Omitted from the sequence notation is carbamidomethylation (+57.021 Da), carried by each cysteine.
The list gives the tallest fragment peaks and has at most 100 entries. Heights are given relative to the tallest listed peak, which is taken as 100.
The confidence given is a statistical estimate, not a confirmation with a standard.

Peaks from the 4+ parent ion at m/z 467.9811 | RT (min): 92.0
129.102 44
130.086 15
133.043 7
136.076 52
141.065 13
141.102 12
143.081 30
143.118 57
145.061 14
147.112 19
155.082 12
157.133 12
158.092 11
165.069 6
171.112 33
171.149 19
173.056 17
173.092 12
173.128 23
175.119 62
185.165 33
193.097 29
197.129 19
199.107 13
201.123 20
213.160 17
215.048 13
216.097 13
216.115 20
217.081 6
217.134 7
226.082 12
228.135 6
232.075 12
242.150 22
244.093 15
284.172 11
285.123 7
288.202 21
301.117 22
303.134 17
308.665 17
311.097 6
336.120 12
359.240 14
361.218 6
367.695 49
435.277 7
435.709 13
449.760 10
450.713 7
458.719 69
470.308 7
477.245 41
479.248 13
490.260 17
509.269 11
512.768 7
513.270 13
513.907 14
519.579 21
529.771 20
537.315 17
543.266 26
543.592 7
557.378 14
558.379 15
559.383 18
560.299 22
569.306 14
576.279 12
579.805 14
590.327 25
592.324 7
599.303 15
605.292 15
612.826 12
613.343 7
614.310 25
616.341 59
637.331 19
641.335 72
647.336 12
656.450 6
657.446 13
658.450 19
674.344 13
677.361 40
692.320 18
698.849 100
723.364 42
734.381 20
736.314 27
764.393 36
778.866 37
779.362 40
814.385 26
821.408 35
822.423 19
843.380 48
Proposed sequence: AAVACDGSLGRDEAHALR, high, 99%
Modifications: only the fixed ones
Chemical formula: C75H125N27O27S
Mass error: -0.3 ppm
Explained intensity: 25%
Peptide ends: one end was not made by the enzyme
Order not fixed by the main ion series: G10-E13, A14-H15
Assigned peaks: Imm-C(cam) = 133.043, b2+ = 143.081, y1-NH3+ = 158.092, y1+ = 175.119, b3+ = 242.150, y5++ = 284.172, y2+ = 288.202, y3+ = 359.240, y9++ = 512.768, y14+++ = 519.579, y10-H2O++ = 560.299, y10++ = 569.306, y16+++ = 576.279, y11++ = 612.826, y12++ = 641.335, y13++ = 698.849, y14++ = 778.866, y14++ isotope = 779.362, y15++ = 814.385

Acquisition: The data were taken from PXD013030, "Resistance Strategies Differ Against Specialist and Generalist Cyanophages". The sample: organism: Synechococcus; treatment: cyanophage infection. Proteins were proteolysed with trypsin. The fragmentation method was HCD, and the measurements were made on Q Exactive.